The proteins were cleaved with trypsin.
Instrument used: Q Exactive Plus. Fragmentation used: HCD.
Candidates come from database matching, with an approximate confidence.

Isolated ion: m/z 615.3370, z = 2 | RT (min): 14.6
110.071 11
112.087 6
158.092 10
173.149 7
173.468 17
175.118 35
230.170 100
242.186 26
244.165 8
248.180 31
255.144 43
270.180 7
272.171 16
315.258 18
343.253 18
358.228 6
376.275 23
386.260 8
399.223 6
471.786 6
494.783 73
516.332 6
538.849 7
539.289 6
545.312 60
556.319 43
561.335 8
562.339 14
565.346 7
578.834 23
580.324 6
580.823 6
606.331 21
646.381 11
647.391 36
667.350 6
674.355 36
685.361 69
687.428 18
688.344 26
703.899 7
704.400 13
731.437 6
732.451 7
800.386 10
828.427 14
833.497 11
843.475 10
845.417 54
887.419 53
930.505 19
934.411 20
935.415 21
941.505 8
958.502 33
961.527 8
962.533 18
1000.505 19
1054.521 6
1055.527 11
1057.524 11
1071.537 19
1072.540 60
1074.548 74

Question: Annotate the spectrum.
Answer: immonium R-17 (112.087); y1-17 (158.092); y1 (175.118); whole tag (230.170); y2-17 (255.144); y2 (272.171); a1 (315.258); b1 (343.253); y6-17 (539.289); b3 (545.312); y6 (556.319); p-18^2 (606.331); y7-18 (667.350); b4 (674.355); y7 (685.361); y8 (800.386); b7 (845.417); y9 (887.419); a8 (930.505); b8 (958.502)

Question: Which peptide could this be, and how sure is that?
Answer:
1. (tmt)-ISDEGGGIPR - 98%

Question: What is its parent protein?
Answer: Protein-serine/threonine kinase (CTHT_0013820, G0S1J5, Chaetomium thermophilum), residues 374 to 383.

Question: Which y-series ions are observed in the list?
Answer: y1, y2, y6, y7, y8 and y9.

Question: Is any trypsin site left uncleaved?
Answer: There are none.